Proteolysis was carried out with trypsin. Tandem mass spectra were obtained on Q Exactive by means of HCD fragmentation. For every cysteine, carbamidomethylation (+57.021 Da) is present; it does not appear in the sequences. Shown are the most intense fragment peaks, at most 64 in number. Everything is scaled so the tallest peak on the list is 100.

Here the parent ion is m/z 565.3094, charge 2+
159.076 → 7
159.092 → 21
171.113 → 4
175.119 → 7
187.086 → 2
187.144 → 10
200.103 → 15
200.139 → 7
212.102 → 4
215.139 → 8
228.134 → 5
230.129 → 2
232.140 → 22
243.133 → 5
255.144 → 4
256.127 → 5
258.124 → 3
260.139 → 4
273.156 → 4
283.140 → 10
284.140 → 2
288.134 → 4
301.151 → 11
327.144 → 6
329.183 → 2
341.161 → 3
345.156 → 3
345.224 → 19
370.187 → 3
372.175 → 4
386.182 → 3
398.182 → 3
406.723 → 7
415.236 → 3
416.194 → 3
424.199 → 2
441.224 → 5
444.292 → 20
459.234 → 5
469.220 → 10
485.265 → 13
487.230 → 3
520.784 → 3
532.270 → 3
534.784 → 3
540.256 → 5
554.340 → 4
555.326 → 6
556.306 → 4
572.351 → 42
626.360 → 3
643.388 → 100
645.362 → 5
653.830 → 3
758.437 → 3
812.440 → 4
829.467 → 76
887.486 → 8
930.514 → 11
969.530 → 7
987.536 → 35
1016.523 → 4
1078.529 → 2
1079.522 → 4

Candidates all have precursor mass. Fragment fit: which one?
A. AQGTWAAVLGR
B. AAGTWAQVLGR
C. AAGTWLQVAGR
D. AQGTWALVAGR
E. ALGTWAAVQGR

Choose B, AAGTWAQVLGR.

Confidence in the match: secure, 99%
Ion assignments: 159.076 internal GT, 159.092 imm W, 171.113 internal LG, 175.119 y1, 200.103 b3, 200.139 internal QV-CO, 228.134 internal QV, 230.129 internal WA-CO, 232.140 y2, 258.124 internal WA, 260.139 internal TW-CO, 273.156 a4, 283.140 b4-H2O, 288.134 internal TW, 301.151 b4, 327.144 internal GTW-H2O, 345.156 internal GTW, 345.224 y3, 386.182 internal WAQ, 406.723 y7-NH3++, 415.236 y7++, 416.194 internal AGTW, 444.292 y4, 459.234 a5, 469.220 b5-H2O, 485.265 y9-H2O++, 487.230 b5, 520.784 y10-H2O++, 540.256 b6-H2O, 555.326 y5-NH3, 556.306 precursor-H2O++, 572.351 y5, 626.360 y6-NH3, 643.388 y6, 812.440 y7-NH3, 829.467 y7, 930.514 y8, 969.530 y9-H2O, 987.536 y9